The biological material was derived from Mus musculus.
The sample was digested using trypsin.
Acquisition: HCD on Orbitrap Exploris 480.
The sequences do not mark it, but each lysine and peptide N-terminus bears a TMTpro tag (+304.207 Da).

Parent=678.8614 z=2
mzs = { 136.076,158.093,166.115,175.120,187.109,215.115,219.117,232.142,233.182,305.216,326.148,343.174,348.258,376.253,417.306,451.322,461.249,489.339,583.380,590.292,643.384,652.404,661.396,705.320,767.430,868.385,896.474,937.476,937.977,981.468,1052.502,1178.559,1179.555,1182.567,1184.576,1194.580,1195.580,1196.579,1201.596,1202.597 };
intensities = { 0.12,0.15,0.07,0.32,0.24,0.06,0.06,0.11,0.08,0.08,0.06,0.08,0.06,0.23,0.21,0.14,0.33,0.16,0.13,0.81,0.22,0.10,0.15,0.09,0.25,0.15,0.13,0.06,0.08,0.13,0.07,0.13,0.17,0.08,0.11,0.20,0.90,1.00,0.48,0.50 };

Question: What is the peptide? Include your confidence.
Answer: AIYDETQGR
Est. probability: 0.99

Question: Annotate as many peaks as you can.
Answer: 136.076 Y immonium, 158.093 y1-NH3, 175.120 y1, 215.115 y2-NH3, 232.142 y2, 305.216 intact tag, 343.174 y3-NH3, 348.258 a1, 376.253 b1, 461.249 y4, 489.339 b2, 590.292 y5, 652.404 b3, 705.320 y6, 767.430 b4, 868.385 y7, 896.474 b5, 981.468 y8

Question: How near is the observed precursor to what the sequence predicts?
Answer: Calculation gives m/z 678.8576, hence an error of +5.6 ppm.